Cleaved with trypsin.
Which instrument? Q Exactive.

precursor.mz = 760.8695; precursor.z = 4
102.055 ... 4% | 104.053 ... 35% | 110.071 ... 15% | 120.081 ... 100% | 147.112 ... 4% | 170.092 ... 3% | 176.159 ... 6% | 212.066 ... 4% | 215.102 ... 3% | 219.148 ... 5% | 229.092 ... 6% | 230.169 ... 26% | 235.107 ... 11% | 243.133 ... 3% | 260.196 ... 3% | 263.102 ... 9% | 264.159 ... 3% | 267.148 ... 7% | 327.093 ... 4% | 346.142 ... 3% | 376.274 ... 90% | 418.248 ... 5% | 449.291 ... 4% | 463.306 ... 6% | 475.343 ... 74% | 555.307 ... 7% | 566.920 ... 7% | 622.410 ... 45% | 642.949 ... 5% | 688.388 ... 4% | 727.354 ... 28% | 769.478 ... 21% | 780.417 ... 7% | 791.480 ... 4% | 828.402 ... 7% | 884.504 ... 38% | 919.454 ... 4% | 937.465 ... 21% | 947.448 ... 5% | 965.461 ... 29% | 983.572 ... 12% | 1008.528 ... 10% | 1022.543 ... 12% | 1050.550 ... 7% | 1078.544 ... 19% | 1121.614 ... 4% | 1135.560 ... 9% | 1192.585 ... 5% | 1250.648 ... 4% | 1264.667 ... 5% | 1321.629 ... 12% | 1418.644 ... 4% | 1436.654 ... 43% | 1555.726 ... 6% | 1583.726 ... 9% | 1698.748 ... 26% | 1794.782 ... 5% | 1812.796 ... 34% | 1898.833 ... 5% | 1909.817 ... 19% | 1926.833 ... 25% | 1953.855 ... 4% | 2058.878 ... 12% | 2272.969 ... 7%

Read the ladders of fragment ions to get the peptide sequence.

The precursor ion (m/z 760.8695, charge 4+) has a neutral mass of 3039.449 Da.

y fragments, read from the C-terminus, starting with one water and one proton (19.018):
y1 376.274: +357.256 = K(+229.16)
y2 475.343: +99.069 = V
y3 622.410: +147.067 = F
y4 769.478: +147.068 = F
y5 884.504: +115.026 = D
y6 983.572: +99.068 = V
Remainder from the last y ion to MH+: 2056.88 = a gap, left open

From a start of one proton (1.007), the b ions read from the N-terminal end:
b2 418.248: +417.241 = a gap consistent with G + M, or S + T, after taking off the terminal +229.16
b3 555.307: +137.059 = H
b5 727.354: +172.047 = a gap consistent with D + G
b6 828.402: +101.048 = T
b7 965.461: +137.059 = H
b8 1078.544: +113.083 = L/I
b9 1135.560: +57.016 = G
b10 1192.585: +57.025 = G
b11 1321.629: +129.044 = E
b12 1436.654: +115.025 = D
b13 1583.726: +147.072 = F
b14 1698.748: +115.022 = D
b15 1812.796: +114.048 = N
b16 1926.833: +114.037 = N

Joining the ladders at b 1926.833 and y 983.572: 131.06 = M

Together the steps give (417.241 Da)H(172.047 Da)THLGGEDFDNNMVDFFVK(tmt), with each open stretch written as its mass. I and L are not distinguished.

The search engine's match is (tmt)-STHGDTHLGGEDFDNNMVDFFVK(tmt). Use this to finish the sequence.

The gap of 417.241 is (tmt)-ST, calculated 417.243.
The gap of 172.047 is GD, calculated 172.048.
Total: 3039.444 Da calculated, 3039.449 Da from the precursor.

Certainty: near certain, 99%
Explained peaks: 102.06 [E immonium], 104.05 [M immonium], 110.07 [H immonium], 120.08 [F immonium], 215.10 [int(VD)], 229.09 [int(NN)], 230.17 [intact tag], 235.11 [int(DF-CO)], 263.10 [int(DF)], 346.14 [int(MVD)], 376.27 [y1+], 418.25 [b2+], 475.34 [y2+], 555.31 [b3+], 566.92 [b14+++], 622.41 [y3+], 642.95 [b16+++], 727.35 [b5+], 769.48 [y4+], 828.40 [b6+], 884.50 [y5+], 937.47 [a7+], 947.45 [b7-H2O+], 965.46 [b7+], 983.57 [y6+], 1050.55 [a8+], 1078.54 [b8+], 1135.56 [b9+], 1192.59 [b10+], 1321.63 [b11+], 1418.64 [b12-H2O+], 1436.65 [b12+], 1555.73 [a13+], 1583.73 [b13+], 1698.75 [b14+], 1794.78 [b15-H2O+], 1812.80 [b15+], 1898.83 [a16+], 1909.82 [b16-NH3+], 1926.83 [b16+]